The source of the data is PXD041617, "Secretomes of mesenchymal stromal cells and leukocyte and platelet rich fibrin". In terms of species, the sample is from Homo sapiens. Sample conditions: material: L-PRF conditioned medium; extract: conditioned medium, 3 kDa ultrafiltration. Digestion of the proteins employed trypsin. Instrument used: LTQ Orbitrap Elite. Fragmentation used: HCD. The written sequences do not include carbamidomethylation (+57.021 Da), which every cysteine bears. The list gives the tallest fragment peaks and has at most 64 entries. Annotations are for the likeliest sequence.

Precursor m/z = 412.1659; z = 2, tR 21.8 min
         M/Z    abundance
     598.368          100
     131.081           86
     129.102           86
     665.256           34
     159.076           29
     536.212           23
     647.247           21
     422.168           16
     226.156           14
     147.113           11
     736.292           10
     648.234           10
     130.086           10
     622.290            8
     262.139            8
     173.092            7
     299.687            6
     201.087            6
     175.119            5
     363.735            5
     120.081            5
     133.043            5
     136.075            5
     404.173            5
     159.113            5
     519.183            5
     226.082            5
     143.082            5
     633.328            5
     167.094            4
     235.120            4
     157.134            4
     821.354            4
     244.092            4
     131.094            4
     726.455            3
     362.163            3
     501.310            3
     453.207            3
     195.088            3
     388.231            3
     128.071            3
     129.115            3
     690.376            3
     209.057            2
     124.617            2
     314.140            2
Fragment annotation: 131.081 [a2+], 129.102 [y1-H2O+], 665.256 [y5+], 159.076 [b2+], 536.212 [y4+], 647.247 [y5-H2O+], 422.168 [y3+], 147.113 [y1+], 736.292 [y6+], 648.234 [y5-NH3+], 130.086 [y1-NH3+], 262.139 [y2+], 173.092 [internal AE-CO], 201.087 [internal AE], 133.043 [imm(C(cam))], 519.183 [y4-NH3+], 226.082 [internal EN-H2O], 244.092 [internal EN]
Suggested sequence: SAENCDK
Estimated probability: 99%
Not ruled out: none close
Mods: only the fixed ones; Formula: C30H50N10O15S; Precursor mass error: -0.6 ppm; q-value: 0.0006; From protein: Albumin (ALB, P02768); Observed mass: 822.317 Da; Order taken from the database: none